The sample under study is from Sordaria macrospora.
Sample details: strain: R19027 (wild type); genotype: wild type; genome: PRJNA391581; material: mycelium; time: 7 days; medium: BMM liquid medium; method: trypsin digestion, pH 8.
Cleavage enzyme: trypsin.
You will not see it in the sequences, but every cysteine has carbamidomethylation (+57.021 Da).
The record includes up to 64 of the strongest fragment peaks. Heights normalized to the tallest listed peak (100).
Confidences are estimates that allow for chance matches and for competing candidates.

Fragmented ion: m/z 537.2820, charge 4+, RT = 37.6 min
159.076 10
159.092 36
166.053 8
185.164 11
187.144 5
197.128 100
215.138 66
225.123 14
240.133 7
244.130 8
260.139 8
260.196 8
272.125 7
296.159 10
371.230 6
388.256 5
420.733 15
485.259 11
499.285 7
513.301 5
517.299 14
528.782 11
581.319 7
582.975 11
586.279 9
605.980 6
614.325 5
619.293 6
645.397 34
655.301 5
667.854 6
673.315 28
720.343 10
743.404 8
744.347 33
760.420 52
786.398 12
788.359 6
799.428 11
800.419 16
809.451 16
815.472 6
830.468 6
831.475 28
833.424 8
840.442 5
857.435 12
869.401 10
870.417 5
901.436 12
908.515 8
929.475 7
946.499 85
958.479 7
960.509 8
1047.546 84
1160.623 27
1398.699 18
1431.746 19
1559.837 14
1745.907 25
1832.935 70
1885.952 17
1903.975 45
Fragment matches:
159.076	int AS
159.092	W immonium
215.138	a2
225.123	b2-H2O
244.130	int KD
260.196	y2
272.125	int DGV
296.159	b3-H2O
371.230	y3-NH3
388.256	y3
499.285	y4-H2O
517.299	y4
645.397	y5
760.420	y6
869.401	b9-H2O
929.475	y7-NH3
946.499	y7
1047.546	y8
1160.623	y9
1431.746	y12
1559.837	y13
1745.907	y15
1832.935	y16
1885.952	y17-H2O
1903.975	y17
Best match: EIASGEKDGVITWDKEQIK
ID confidence: very strong, 99%
Modifications: none
Molecular formula: C94H152N24O33
Theoretical neutral mass: 2145.0954 Da
Precursor error: +1.6 ppm
Explained intensity: 58%
Protein match: HMA domain-containing protein (SMACR_08246, A0A8S8ZQ87)
Observed mass: 2145.099 Da